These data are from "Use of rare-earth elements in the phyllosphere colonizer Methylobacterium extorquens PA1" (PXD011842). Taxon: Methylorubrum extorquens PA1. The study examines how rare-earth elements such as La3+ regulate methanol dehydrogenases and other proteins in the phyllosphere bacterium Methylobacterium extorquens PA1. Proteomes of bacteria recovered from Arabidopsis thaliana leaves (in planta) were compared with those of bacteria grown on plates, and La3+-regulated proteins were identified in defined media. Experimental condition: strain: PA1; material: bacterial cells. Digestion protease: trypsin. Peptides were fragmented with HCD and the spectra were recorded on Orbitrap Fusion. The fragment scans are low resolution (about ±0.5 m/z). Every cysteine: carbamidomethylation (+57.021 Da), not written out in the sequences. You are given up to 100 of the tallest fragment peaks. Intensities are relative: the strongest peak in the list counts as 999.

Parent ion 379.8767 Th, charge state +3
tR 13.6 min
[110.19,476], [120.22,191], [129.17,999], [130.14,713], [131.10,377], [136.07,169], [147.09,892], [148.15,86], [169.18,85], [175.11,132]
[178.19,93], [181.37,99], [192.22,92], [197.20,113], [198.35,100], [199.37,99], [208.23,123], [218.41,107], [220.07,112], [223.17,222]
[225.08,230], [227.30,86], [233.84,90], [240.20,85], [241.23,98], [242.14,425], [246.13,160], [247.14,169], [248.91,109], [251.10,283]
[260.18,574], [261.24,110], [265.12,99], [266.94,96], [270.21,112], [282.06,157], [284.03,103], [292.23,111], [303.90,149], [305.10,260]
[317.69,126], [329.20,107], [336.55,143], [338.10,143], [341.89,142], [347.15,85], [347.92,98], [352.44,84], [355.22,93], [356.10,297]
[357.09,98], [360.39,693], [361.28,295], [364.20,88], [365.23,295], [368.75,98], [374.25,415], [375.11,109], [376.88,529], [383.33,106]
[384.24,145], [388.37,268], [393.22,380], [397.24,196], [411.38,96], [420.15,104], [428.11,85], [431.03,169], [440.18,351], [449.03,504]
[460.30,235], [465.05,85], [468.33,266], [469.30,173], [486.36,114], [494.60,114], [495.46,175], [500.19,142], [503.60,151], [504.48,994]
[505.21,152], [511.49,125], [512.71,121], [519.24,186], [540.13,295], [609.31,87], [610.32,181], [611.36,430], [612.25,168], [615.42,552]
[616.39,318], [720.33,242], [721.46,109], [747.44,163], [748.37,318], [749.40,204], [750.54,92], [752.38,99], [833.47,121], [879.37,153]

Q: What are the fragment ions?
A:
m/z 147.09: y1
m/z 260.18: y2
m/z 397.24: y3
m/z 468.33: y4
m/z 615.42: y5
m/z 752.38: y6
m/z 376.88: y6(2+)
m/z 449.03: y8(2+)
m/z 242.14: b2
m/z 440.18: b8(2+)
m/z 129.17: y1-H2O
m/z 225.08: b2-NH3
m/z 374.25: p-H2O(3+)
m/z 110.19: imm. H

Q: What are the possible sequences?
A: IQGSHFAHLK
Confidence: 0.99
Lower-ranked matches: n/a

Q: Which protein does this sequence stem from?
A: Alcohol dehydrogenase (adhA, Q49134), residues 353 to 362.

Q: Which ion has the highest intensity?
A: The peak at m/z 129.17 is y1-H2O: the last residue (K), charge 1+ after loss of water.

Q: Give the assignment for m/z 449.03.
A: The peak at m/z 449.03 is the ion y8(2+), which here means the last 8 residues (GSHFAHLK), charge 2+.